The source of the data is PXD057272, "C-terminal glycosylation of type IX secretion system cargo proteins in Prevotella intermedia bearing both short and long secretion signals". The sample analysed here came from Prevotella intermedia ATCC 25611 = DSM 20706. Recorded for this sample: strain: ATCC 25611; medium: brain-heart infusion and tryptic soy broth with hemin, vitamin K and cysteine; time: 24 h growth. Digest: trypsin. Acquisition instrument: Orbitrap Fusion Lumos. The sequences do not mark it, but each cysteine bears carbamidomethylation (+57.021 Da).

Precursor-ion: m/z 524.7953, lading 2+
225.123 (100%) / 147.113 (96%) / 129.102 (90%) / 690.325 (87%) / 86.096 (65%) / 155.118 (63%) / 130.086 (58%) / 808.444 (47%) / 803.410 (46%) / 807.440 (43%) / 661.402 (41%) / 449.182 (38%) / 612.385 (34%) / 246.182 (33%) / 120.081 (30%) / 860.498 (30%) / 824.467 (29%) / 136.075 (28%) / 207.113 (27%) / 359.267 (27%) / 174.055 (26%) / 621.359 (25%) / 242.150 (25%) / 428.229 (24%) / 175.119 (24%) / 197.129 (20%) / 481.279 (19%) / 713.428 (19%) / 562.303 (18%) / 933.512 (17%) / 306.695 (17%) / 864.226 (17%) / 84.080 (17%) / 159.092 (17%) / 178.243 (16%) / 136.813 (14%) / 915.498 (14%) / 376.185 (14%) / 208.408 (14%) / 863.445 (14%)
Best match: [Delta:H(2)C(2)]-SKWFDIVK
Estimated confidence: high, 85%
Modifications: an acetaldehyde adduct on the N-terminus; Calculated mass: 1047.5753 Da; Bonds covered: 5 of 7; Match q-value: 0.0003; Observed mass: 1047.576 Da
Peak assignments: 84.08 is imm. K-17; 86.10 is imm. L/I; 120.08 is imm. F; 129.10 is y1-18; 130.09 is y1-17; 147.11 is y1; 159.09 is imm. W; 225.12 is b2-17; 242.15 is b2; 246.18 is y2; 359.27 is y3; 376.19 is int FDI; 428.23 is b3; 449.18 is int WFD; 621.36 is y5; 690.33 is b5; 803.41 is b6; 807.44 is y6